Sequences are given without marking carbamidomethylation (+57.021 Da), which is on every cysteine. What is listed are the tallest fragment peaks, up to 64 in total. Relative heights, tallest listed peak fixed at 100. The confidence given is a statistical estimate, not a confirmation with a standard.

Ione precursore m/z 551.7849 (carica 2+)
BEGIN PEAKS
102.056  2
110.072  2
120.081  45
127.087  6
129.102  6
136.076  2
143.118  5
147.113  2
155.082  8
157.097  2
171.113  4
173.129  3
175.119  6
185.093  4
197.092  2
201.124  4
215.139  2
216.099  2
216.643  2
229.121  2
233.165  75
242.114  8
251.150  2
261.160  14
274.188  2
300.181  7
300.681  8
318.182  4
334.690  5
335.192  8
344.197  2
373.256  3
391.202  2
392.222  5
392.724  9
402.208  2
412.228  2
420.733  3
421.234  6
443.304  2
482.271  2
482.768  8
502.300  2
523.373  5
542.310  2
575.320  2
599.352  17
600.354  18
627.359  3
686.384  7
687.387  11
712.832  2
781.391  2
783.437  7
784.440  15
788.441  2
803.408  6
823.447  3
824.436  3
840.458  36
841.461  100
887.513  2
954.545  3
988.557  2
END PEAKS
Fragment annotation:
ion	m/z
y1 +R	175.119
y5	575.320
y7 +PM	803.408
y7^2+	402.208
b2 +GL	171.113
a2	143.118
immonium E	102.056
Best candidate: GLEPMLEASR, probability 90%
Formula: C46H79N13O16S
Intensity explained: 5%
Bonds covered: 4 of 9
Species: Mus musculus
Neutral mass: 1101.555 Da

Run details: Taxonomy: Mus musculus. Recorded for this sample: genotype: wild type; health: healthy. The protein sample was treated with trypsin for digestion. MS2 spectra: HCD, acquired on Q Exactive HF-X.